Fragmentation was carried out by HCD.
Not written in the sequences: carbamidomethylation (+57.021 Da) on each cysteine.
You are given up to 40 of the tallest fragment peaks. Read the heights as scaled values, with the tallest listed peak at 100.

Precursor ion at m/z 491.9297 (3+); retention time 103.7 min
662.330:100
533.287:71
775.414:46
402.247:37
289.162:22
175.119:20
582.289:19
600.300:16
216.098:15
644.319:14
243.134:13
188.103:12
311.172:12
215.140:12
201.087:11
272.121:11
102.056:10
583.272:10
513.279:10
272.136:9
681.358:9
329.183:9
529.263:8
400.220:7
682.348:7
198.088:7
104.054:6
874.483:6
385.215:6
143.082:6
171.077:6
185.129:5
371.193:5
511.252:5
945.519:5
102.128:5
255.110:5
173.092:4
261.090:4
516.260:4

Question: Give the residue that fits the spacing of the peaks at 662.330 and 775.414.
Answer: The interval measures 113.084 and matches leucine or isoleucine (L/I), residue mass 113.084.

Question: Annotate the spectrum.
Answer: 102.056 (immonium E), 104.054 (immonium M), 173.092 (internal AE-CO), 175.119 (y1), 185.129 (internal IA), 188.103 (a2), 198.088 (b2-H2O), 201.087 (internal AE), 215.140 (internal TI), 216.098 (b2), 243.134 (internal IE), 261.090 (internal EM), 272.136 (y2-NH3), 289.162 (y2), 311.172 (b3-H2O), 329.183 (b3), 371.193 (internal AEAV), 400.220 (b4), 402.247 (y3), 511.252 (b5-H2O), 516.260 (y4-NH3), 529.263 (b5), 533.287 (y4), 582.289 (b6-H2O), 583.272 (b6-NH3), 600.300 (b6), 644.319 (y5-H2O), 662.330 (y5), 681.358 (b7-H2O), 682.348 (b7-NH3), 775.414 (y6), 874.483 (y7), 945.519 (y8)

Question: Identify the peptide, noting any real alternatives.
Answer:
1) NTIAEAVIEMINR - near certain, 99%

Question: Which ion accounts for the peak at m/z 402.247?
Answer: The signal at m/z 402.247 corresponds to y3, namely the last 3 residues (INR), charge 1+.

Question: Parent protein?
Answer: UDP-N-acetylglucosamine--peptide N-acetylglucosaminyltransferase 110 kDa subunit (OGT, O15294), residues 780 to 792.